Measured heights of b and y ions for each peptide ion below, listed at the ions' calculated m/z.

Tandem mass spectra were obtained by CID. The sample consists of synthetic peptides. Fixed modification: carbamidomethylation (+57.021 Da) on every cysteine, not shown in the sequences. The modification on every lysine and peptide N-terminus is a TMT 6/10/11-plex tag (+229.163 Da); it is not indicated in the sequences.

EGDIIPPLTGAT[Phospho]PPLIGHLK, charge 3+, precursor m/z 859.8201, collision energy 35
313.713/2 y3++, 342.224/2 y4++, 359.213/2 b1, 376.276/23 y1
398.766/2 y5++, 455.308/3 y6++, 489.360/12 y2, 503.834/8 y7++
531.261/16 b3, 552.361/100 y8++, 626.419/9 y3, 642.868/3 y9++
644.345/13 b4, 678.386/5 y10++, 683.440/36 y4, 706.897/5 y11++
757.429/79 b5, 796.524/24 y5, 813.963/8 y13++, 862.489/14 y14++
909.608/6 y6, 911.016/19 y15++, 951.535/1 b7, 967.557/3 y16++
1006.661/12 y7, 1024.099/4 y17++, 1045.050/5 b18++, 1064.619/6 b8
1081.613/1 y18++, 1101.592/7 b19++, 1103.714/22 y8, 1110.124/3 y19++
1165.667/6 b9, 1222.688/3 b10, 1293.725/6 b11, 1474.739/2 b12

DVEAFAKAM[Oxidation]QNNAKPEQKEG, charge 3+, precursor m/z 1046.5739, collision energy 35
345.197/12 b1, 444.266/6 b2, 562.340/7 y3, 573.308/15 b3
610.358/10 b7++, 637.379/9 y7++, 644.345/10 b4, 645.877/9 b8++
672.898/12 y8++, 690.398/18 y4, 719.394/2 b9++, 729.919/9 y9++
783.424/3 b10++, 786.941/8 y10++, 791.414/10 b5, 819.441/3 y5
840.445/2 b11++, 850.970/7 y11++, 862.451/8 b6, 897.466/7 b12++
916.494/100 y6, 924.488/3 y12++, 932.985/20 b13++, 960.006/7 y13++
1111.614/47 b14++, 1138.635/5 y14++, 1174.154/9 y15++, 1219.709/9 b7
1224.662/12 b16++, 1247.688/5 y16++, 1273.752/12 y7, 1283.207/3 y17++
1288.691/6 b17++, 1290.746/8 b8, 1344.789/10 y8, 1347.728/9 y18++
1397.262/7 y19++, 1437.781/3 b9, 1458.832/52 y9, 1572.875/3 y10
1700.933/1 y11, 1847.969/1 y12, 1864.963/1 b13, 1919.006/1 y13

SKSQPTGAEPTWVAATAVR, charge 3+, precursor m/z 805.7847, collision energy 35
317.202/1 b1, 337.734/2 b2++, 345.224/1 y3, 381.250/3 b3++
445.279/30 b4++, 446.272/3 y4, 493.805/3 b5++, 517.309/6 y5
536.301/5 y10++, 544.329/16 b6++, 572.840/22 b7++, 588.346/18 y6
608.359/36 b8++, 664.852/5 y13++, 672.880/100 b9++, 674.460/2 b2
687.415/15 y7, 721.406/8 b10++, 761.492/4 b3, 763.902/11 y15++
771.930/9 b11++, 864.970/12 b12++, 871.447/2 y17++, 873.494/11 y8
889.551/16 b4, 914.504/14 b13++, 950.022/3 b14++, 974.542/6 y9
985.541/6 b15++, 986.604/1 b5, 1036.065/2 b16++, 1050.076/2 y18++
1071.595/76 y10, 1087.651/2 b6, 1121.118/7 b18++, 1144.673/2 b7
1200.637/8 y11, 1215.710/5 b8, 1271.674/4 y12, 1328.696/8 y13
1344.752/12 b9, 1429.743/2 y14, 1526.796/9 y15

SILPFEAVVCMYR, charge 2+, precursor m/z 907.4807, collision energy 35
317.202/16 b1, 414.199/2 y6++, 430.286/32 b2, 469.223/2 y3
514.239/4 y8++, 543.370/51 b3, 587.773/4 y9++, 629.253/6 y4
636.299/2 y10++, 640.423/3 b4, 692.841/1 y11++, 728.322/6 y5
749.383/1 y12++, 787.492/6 b5, 827.390/7 y6, 898.427/36 y7
916.534/7 b6, 987.571/8 b7, 1027.470/6 y8, 1086.640/10 b8
1174.538/6 y9, 1185.708/9 b9, 1271.591/100 y10, 1345.739/3 b10
1384.675/23 y11, 1476.779/1 b11, 1497.759/9 y12, 1639.843/5 b12

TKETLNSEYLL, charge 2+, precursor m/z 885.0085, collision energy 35
516.329/2 b5++, 573.350/4 b6++, 616.866/6 b7++, 681.387/51 b8++
762.919/100 b9++, 817.518/3 b3, 819.461/84 b10++, 1031.650/2 b5
1145.693/2 b6, 1361.768/2 b8

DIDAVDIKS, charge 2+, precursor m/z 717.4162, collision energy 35
345.197/27 b1, 346.213/5 y4++, 431.266/3 y6++, 458.281/19 b2
463.308/19 y2, 545.321/2 y8++, 573.308/99 b3, 576.392/100 y3
644.345/27 b4, 664.895/80 b8++, 691.419/25 y4, 743.414/18 b5
790.487/13 y5, 858.441/93 b6, 861.524/78 y6, 971.525/11 b7
976.551/21 y7, 1089.635/14 y8

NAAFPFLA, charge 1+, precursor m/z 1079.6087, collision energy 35
344.213/9 b1, 415.250/20 b2, 447.260/1 y4, 486.287/46 b3
594.329/3 y5, 633.356/100 b4, 730.409/4 b5, 877.477/29 b6
990.561/61 b7

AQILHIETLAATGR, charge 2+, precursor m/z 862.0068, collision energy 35
301.207/21 b1, 333.188/2 y3, 345.201/7 y7++, 404.225/5 y4
429.266/57 b2, 475.262/11 y5, 517.813/16 b7++, 534.793/4 y10++
542.350/56 b3, 568.337/17 b8++, 588.346/7 y6, 591.336/1 y11++
624.879/9 b9++, 647.878/6 y12++, 655.434/73 b4, 660.398/38 b10++
689.394/40 y7, 695.916/6 b11++, 711.907/5 y13++, 746.440/16 b12++
774.951/6 b13++, 792.493/53 b5, 818.437/63 y8, 905.577/28 b6
931.521/49 y9, 1034.620/26 b7, 1068.580/100 y10, 1135.667/5 b8
1181.664/71 y11, 1248.751/5 b9, 1294.748/24 y12, 1319.788/7 b10
1390.826/5 b11, 1422.806/20 y13, 1548.895/8 b13